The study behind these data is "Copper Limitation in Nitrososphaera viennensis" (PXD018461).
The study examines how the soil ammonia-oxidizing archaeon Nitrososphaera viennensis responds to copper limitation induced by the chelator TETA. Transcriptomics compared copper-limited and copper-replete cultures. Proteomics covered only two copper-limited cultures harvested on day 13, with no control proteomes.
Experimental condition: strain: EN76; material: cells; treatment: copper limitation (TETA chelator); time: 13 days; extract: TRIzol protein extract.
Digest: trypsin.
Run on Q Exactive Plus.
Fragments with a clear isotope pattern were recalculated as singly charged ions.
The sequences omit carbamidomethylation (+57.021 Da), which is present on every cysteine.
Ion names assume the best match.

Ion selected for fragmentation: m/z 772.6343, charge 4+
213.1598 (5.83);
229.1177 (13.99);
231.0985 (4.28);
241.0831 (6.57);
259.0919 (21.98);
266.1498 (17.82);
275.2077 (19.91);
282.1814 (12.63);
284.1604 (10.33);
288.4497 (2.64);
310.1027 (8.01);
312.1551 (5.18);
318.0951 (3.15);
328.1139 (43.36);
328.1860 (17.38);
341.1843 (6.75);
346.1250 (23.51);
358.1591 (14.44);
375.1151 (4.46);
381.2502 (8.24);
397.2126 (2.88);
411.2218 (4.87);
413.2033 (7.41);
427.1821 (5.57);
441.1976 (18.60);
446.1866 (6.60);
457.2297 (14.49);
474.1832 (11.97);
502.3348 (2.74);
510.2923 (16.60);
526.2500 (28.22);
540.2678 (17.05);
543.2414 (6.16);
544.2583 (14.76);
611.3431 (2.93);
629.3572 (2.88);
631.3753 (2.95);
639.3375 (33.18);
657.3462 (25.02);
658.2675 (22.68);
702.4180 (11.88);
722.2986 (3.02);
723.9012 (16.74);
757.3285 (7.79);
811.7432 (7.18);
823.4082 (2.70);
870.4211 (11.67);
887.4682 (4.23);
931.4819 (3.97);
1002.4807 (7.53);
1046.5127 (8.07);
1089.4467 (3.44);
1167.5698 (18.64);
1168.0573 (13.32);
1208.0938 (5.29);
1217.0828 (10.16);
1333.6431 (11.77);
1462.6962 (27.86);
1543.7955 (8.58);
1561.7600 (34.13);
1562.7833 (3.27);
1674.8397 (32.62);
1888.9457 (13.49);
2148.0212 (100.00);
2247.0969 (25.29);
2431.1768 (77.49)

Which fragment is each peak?
- 275.2077: y2
- 502.3348: y4
- 631.3753: y5
- 702.4180: y6
- 931.4819: y8
- 1333.6431: y11
- 1462.6962: y12
- 1561.7600: y13
- 1674.8397: y14
- 887.4682: y15^2
- 1888.9457: y16
- 1002.4807: y17^2
- 2148.0212: y19
- 2247.0969: y20
- 1167.5698: y21^2
- 2431.1768: y22
- 328.1860: b3
- 457.2297: b4
- 544.2583: b5
- 657.3462: b6
- 526.2500: b5-18
- 639.3375: b6-18
- 823.4082: b8-18
- 213.1598: internal VI
- 229.1177: internal VE
- 231.0985: internal EE-28
- 241.0831: internal EE-18
- 259.0919: internal EE
- 266.1498: internal PSV-18
- 284.1604: internal PSV
- 318.0951: internal SDD
- 328.1139: internal EES-18
- 341.1843: internal PSVG
- 346.1250: internal EES
- 358.1591: internal VEE
- 375.1151: internal GSDD
- 543.2414: internal PSVGSD

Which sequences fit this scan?
VVEESIPSVGSDDVIVECNKNDAEQVKK (0.99)

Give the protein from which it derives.
A-type ATP synthase subunit E (atpE, A0A060HIZ5), residues 113 to 140.